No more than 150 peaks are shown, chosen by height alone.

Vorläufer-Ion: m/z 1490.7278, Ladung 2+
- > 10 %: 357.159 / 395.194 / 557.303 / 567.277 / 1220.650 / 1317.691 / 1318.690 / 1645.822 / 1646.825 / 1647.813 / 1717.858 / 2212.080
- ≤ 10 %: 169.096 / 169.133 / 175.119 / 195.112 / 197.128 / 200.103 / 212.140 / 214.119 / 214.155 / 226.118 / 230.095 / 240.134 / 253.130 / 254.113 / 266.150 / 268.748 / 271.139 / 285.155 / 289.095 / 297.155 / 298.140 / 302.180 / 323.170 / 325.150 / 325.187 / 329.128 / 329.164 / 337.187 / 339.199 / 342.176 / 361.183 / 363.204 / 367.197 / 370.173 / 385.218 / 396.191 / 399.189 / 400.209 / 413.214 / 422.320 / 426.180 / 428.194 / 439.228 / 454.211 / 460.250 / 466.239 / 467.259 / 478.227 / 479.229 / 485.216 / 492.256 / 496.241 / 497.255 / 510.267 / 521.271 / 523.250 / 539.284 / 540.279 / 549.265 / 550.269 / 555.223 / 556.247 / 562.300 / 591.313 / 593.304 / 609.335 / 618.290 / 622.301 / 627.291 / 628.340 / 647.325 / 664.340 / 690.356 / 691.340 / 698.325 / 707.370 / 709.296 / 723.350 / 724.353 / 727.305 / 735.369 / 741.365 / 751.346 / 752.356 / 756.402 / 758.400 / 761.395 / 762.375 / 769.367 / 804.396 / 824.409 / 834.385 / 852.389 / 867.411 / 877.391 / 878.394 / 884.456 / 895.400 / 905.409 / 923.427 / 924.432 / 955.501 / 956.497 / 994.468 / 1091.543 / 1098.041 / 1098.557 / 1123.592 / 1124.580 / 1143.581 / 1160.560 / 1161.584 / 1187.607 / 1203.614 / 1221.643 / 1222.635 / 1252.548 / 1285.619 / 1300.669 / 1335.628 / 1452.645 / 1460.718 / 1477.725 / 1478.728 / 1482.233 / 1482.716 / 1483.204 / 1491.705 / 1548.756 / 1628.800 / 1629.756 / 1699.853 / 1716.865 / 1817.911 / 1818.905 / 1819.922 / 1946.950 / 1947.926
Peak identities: 175.119 = y1 +R | 361.183 = y3 +GE | 460.250 = y4 +V | 557.303 = y5 +P | 628.340 = y6 +A | 756.402 = y7 +Q | 884.456 = y8 +Q | 955.501 = y9 +A | 1123.592 = y11 +PA | 1220.650 = y12 +P | 1317.691 = y13 +P | 1477.725 = y14 +C[Carbamidomethyl] | 1548.756 = y15 +A | 1645.822 = y16 +P | 1716.865 = y17 +A | 1817.911 = y18 +T | 1946.950 = y19 +E | 2212.080 = y22 +PPA | 200.103 = b2 +QA | 271.139 = b3 +A | 342.176 = b4 +A | 413.214 = b5 +A | 510.267 = b6 +P | 609.335 = b7 +V | 769.367 = b8 +C[Carbamidomethyl] | 1335.628 = b14 | 540.279 = y5-NH3 | 1203.614 = y12-NH3 | 1300.669 = y13-NH3 | 1628.800 = y16-NH3 | 1098.041 = y22-NH3++ | 253.130 = b3-H2O | 254.113 = b3-NH3 | 325.150 = b4-NH3 | 396.191 = b5-NH3 | 492.256 = b6-H2O | 751.346 = b8-H2O | 385.218 = a5 | 169.096 = internal AP | 169.133 = internal PV-CO | 195.112 = internal PP | 197.128 = internal PV | 214.119 = internal AAA | 240.134 = internal AAP | 266.150 = internal PPA | 285.155 = internal AAAA | 297.155 = internal QAP | 298.140 = internal PAE | 325.187 = internal APVG | 329.128 = internal PAC[Carbamidomethyl] | 337.187 = internal PPAA | 357.159 = internal PVC[Carbamidomethyl] | 363.204 = internal PPPA | 395.194 = internal PPAE | 399.189 = internal PAET | 426.180 = internal C[Carbamidomethyl]PPA | 428.194 = internal APVC[Carbamidomethyl] | 454.211 = internal PVC[Carbamidomethyl]P | 496.241 = internal PPAET | 562.300 = internal PPPAAQ | 567.277 = internal PPAETA | 593.304 = internal PPAAQQ | 622.301 = internal PVC[Carbamidomethyl]PPA | 956.497 = y9 13C | 1221.643 = y12 13C | 1318.690 = y13 13C | 1478.728 = y14 13C | 1646.825 = y16 13C
Shortlist: {"QAAAAPVC[Carbamidomethyl]PPAETAPAC[Carbamidomethyl]PPPAAQQAPVGER": "confident"}
PTMs: carbamidomethylation on C8 and carbamidomethylation on C17
Matched intensity: 71%
Bonds covered: 24 of 29
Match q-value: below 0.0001
From protein: Uncharacterized protein (g.33576, A0A1B6GL70)

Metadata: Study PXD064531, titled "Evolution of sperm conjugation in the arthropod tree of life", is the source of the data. Sample details: organism: Cuerna striata; material: spermatostyles (pooled from several males); extract: SDS-PAGE gel slice, in-gel tryptic digest; fraction: gel slice 2. For digestion, trypsin was used. The measurements were made on Orbitrap Fusion Lumos.